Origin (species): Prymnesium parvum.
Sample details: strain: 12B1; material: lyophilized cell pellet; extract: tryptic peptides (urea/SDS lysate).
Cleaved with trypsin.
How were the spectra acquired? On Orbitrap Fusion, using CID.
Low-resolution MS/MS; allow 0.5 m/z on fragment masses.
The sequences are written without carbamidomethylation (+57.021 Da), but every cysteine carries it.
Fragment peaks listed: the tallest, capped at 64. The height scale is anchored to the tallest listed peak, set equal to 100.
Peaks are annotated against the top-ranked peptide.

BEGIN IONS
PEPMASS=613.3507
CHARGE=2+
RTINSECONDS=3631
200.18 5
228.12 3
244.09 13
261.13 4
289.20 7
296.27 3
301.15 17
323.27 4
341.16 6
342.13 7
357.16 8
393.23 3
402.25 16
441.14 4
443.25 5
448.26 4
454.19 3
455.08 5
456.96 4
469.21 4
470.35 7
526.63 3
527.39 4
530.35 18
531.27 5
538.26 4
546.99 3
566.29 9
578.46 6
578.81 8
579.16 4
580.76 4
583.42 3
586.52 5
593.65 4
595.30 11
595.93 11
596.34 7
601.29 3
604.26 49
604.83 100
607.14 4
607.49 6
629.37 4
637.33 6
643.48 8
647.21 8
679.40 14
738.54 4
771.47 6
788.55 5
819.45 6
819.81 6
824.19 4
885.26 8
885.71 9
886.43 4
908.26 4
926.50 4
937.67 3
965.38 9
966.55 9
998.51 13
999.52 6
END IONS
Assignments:
- y2 +NR, 289.20
- y3 +L, 402.25
- y4 +Q, 530.35
- y5 +L, 643.48
- y6 +Q, 771.47
- y7 +N, 885.71
- y8 +I, 998.51
- b2 +QV, 228.12
- b3 +I, 341.16
- b5 +NQ, 583.42
- b8 +LQL, 937.67
- b3-18, 323.27
- b5-17, 566.29
- b6-17, 679.40
- a2, 200.18
- precursor-18^2, 604.83
- y4 M+1, 531.27
- y8 M+1, 999.52
Assignment: QVINQLQLNR
Estimated confidence: 99%
Modified residues: none
Calculated mass: 1224.6939 Da
Intensity explained: 43%
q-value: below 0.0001
Precursor neutral mass: 1224.687 Da
Residues the ladder does not order: Q1-V2, N9-R10